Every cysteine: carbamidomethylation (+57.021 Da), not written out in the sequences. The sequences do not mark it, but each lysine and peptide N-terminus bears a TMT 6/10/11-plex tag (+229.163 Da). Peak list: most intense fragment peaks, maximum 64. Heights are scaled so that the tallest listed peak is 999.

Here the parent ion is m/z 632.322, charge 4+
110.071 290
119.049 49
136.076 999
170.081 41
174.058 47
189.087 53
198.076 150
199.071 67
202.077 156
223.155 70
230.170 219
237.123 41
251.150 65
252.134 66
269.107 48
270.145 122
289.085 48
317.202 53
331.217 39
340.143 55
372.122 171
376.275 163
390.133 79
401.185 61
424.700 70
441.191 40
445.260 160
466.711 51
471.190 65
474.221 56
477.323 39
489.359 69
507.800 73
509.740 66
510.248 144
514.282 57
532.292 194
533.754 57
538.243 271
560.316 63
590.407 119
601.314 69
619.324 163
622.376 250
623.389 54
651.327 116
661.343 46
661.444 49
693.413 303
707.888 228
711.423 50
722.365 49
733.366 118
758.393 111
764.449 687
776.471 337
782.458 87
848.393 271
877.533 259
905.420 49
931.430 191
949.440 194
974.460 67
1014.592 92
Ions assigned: nothing assigned
Candidate: not identified

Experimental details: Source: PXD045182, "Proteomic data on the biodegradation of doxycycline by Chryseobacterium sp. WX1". The sample analysed here came from Chryseobacterium sp. P567. Conditions of this sample: strain: WX1; material: cells; time: 24 h; medium: doxycycline degradation medium. enzyme=trypsin. Acquisition details: instrument Orbitrap Exploris 480, fragmentation HCD.